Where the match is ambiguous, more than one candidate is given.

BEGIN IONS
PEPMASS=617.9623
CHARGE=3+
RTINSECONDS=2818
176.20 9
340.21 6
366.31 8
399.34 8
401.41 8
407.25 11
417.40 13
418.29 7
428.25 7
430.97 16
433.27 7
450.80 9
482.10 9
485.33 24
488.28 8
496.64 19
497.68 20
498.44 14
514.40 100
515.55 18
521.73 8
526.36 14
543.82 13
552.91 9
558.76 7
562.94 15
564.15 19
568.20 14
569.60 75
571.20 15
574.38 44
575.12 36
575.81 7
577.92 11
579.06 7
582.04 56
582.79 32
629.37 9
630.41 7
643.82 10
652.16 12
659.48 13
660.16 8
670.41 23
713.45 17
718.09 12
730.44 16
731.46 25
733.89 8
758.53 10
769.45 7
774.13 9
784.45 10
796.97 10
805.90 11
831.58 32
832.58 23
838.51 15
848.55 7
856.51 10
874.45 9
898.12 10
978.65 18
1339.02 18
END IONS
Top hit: ELRPW(diox)C(cam)FTTDPNKR [medium]
Peak assignments: 417.40 [y3], 514.40 [y4], 629.37 [y5], 730.44 [y6], 831.58 [y7], 978.65 [y8], 569.60 [y9++], 575.12 [y13+++], 874.45 [b6], 713.45 [y6-NH3], 856.51 [b6-H2O], 552.91 [b8-H2O++], 515.55 [y4 isotope]

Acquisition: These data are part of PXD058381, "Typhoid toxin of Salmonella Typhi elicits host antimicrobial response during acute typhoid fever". In terms of species, the sample is from Homo sapiens. Conditions of this sample: material: blood plasma, immunodepleted of 14 abundant proteins. Enzyme: trypsin. The spectra come from LTQ Orbitrap Elite, and fragmentation was by CID. Fragment masses are of low resolution, good to about 0.5 m/z.